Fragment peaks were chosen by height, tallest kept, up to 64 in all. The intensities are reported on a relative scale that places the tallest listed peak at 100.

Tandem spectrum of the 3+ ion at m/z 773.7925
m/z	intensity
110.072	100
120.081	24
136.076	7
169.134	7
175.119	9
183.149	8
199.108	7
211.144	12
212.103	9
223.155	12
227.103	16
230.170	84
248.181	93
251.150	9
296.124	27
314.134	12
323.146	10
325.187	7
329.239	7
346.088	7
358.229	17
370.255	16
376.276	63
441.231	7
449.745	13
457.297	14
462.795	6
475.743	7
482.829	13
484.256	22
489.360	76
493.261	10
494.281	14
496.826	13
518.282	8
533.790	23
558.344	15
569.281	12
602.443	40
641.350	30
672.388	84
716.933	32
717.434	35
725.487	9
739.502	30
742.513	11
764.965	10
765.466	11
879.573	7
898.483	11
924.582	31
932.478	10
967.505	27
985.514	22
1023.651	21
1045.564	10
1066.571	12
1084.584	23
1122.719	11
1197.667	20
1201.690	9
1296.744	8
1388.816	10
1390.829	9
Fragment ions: 110.072 -> Imm-H, 199.108 -> internal-PE-28, 212.103 -> internal-NP, 223.155 -> internal-HI-28, 227.103 -> internal-PE, 230.170 -> tag ion, 251.150 -> internal-HI, 296.124 -> internal-PES-18, 314.134 -> internal-PES, 323.146 -> internal-GQH, 358.229 -> b1, 370.255 -> y4(2+), 376.276 -> y1, 457.297 -> b2, 462.795 -> y6(2+), 489.360 -> y2, 558.344 -> b3, 602.443 -> y3, 672.388 -> b4, 739.502 -> y4, 898.483 -> b6, 924.582 -> y6, 967.505 -> b7-18, 985.514 -> b7, 1023.651 -> y7, 1066.571 -> b8-18, 1084.584 -> b8, 1122.719 -> y8, 1197.667 -> b9, 1296.744 -> b10
Assignment: (tmt)-QVTNPESVLVVGQHILK(tmt) (very high)
Theoretical neutral mass: 2318.3728 Da
Precursor error: -7.4 ppm
Matched intensity: 62%
Bonds covered: 14 of 16
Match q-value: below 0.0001
Taxon: Equus caballus
Precursor neutral mass: 2318.356 Da

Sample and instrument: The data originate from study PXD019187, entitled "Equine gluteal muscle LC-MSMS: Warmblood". The specimen is from Equus caballus. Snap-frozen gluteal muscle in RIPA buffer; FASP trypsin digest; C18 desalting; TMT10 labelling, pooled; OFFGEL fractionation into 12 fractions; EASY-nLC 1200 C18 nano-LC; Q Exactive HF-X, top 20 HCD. Conditions of this sample: strain: Warmblood; material: gluteus medius muscle; mixed groups: myofibrillar myopathy and control horses in one TMT10 set; extract: RIPA buffer protein extract, tryptic peptides. Cleavage enzyme: trypsin.